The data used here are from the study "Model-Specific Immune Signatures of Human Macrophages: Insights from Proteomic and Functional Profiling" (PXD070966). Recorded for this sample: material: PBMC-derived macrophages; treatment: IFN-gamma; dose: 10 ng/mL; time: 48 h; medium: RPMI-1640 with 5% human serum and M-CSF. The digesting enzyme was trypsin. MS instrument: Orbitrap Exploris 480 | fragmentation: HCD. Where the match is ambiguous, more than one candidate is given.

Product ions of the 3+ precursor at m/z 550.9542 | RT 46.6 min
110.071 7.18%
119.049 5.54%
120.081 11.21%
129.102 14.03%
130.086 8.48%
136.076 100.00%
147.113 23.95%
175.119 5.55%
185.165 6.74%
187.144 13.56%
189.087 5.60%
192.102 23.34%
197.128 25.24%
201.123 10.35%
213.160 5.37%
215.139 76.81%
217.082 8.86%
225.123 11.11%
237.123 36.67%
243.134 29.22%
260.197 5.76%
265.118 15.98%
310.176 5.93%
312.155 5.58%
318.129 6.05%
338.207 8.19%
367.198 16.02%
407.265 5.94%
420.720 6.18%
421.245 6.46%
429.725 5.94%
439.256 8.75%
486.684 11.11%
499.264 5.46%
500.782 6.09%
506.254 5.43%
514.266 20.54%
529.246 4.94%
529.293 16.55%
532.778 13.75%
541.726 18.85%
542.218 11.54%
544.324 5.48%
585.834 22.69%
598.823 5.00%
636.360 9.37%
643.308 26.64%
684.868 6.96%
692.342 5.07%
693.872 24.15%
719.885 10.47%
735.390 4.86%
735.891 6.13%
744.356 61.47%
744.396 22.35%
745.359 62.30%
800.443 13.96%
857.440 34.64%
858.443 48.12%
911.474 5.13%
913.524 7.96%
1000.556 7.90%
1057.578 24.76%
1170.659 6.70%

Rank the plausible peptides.
YTDTLGSIQQHFLK
Posterior probability: 99%

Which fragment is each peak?
136.08	immonium Y
215.14	int TL
744.36	b_13-NH3(2+)
237.12	a_2
197.13	int TL-H2O
1057.58	y_9
693.87	y_12(2+)
147.11	y_1
585.83	y_10(2+)
744.40	y_13(2+)
529.29	y_9(2+)
265.12	b_2
129.10	y_1-H2O
800.44	y_6
187.14	int TL-CO
120.08	immonium F
201.12	int SI
636.36	y_11(2+)
217.08	int TD
130.09	y_1-NH3
913.52	y_7
1000.56	y_8
110.07	immonium H
684.87	y_12-H2O(2+)
1170.66	y_10
735.89	y_13-H2O(2+) 13C
500.78	y_8(2+)
318.13	int TDT
407.27	y_3
260.20	y_2
189.09	int TD-CO
544.32	y_4
735.39	y_13-H2O(2+)

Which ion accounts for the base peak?
For m/z 136.076, the assignment is immonium Y: the immonium ion of tyrosine.

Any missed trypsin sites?
None were missed.

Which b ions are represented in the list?
b2.